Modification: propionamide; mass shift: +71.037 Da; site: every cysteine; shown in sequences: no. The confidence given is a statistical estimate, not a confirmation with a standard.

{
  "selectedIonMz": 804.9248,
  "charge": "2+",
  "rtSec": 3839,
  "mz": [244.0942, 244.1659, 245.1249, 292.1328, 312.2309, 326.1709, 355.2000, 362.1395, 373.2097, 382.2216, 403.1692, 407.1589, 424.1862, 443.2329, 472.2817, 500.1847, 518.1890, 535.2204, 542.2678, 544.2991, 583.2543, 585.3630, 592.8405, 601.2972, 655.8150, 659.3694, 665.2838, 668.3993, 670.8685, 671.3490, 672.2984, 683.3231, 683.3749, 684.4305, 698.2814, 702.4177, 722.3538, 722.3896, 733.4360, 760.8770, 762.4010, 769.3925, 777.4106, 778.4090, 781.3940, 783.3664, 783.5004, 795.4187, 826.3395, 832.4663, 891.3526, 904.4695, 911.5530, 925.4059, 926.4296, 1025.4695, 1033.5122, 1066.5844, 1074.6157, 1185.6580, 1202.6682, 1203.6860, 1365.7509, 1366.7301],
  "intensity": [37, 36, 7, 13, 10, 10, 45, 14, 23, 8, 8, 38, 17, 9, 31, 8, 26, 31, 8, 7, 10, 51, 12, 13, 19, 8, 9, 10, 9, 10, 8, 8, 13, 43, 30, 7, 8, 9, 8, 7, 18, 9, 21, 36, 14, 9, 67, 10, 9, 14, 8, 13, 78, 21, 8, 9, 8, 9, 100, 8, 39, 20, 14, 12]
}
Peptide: DQYQYQVVLVEPK
Reliability: confident, 99%
Chemical formula: C74H113N17O23
Theoretical neutral mass: 1607.8195 Da
Intensity explained: 64%
Cleavages seen: 10 of 12
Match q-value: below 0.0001
From protein: 2',3'-cyclic-nucleotide 3'-phosphodiesterase (CNP, P09543)
Organism: Homo sapiens
Residues the ladder does not order: D1-Q2, P12-K13
Fragment annotation:
244.1659	y2 +PK
373.2097	y3 +E
472.2817	y4 +V
585.3630	y5 +L
684.4305	y6 +V
783.5004	y7 +V
911.5530	y8 +Q
1074.6157	y9 +Y
1202.6682	y10 +Q
1365.7509	y11 +Y
683.3749	y11²⁺
244.0942	b2 +DQ
407.1589	b3 +Y
535.2204	b4 +Q
698.2814	b5 +Y
826.3395	b6 +Q
925.4059	b7 +V
355.2000	y3-H2O
1185.6580	y10-NH3
592.8405	y10-H2O²⁺
518.1890	b4-NH3
292.1328	int. QY
312.2309	int. VVL
326.1709	int. VEP
583.2543	int. QYQY

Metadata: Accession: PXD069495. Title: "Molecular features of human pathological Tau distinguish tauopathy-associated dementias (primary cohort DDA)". The sample was prepared from Homo sapiens. Experimental condition: material: cerebral cortex; clinical group: Alzheimer disease; extract: sarkosyl-insoluble fraction. Peptides were produced with trypsin as the protease. Instrument for these spectra: timsTOF Pro.